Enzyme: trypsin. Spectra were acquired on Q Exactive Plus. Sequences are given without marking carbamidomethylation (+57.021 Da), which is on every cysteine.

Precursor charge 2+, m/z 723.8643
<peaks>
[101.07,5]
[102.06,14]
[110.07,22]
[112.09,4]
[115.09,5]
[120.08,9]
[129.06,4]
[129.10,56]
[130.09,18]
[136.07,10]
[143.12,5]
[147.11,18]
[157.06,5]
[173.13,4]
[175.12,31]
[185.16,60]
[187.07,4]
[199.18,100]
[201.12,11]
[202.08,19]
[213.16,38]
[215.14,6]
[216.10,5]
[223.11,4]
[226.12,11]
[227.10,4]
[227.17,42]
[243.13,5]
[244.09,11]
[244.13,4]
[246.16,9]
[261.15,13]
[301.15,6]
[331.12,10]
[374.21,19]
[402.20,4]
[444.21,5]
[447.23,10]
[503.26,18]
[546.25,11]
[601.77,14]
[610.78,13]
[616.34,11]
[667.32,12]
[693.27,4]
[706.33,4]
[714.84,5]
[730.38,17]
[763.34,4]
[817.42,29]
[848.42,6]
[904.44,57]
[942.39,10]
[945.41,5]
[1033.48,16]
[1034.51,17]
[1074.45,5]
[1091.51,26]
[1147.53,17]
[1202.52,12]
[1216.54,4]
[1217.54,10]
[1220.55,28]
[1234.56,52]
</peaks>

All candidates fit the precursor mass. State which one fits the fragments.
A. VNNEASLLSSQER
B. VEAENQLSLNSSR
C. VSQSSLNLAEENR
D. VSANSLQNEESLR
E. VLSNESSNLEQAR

Answer: E, VLSNESSNLEQAR.

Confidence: secure, 99%
Fragment assignments: [(101.07, "Imm-Q"), (102.06, "Imm-E"), (112.09, "Imm-R-NH3"), (175.12, "y1"), (185.16, "a2"), (213.16, "b2"), (246.16, "y2"), (331.12, "internal SNE"), (374.21, "y3"), (402.20, "internal SSNL"), (444.21, "y8-NH3++"), (503.26, "y4"), (616.34, "y5"), (730.38, "y6"), (817.42, "y7"), (904.44, "y8"), (1033.48, "y9"), (1147.53, "y10"), (1217.54, "y11-NH3"), (1234.56, "y11")]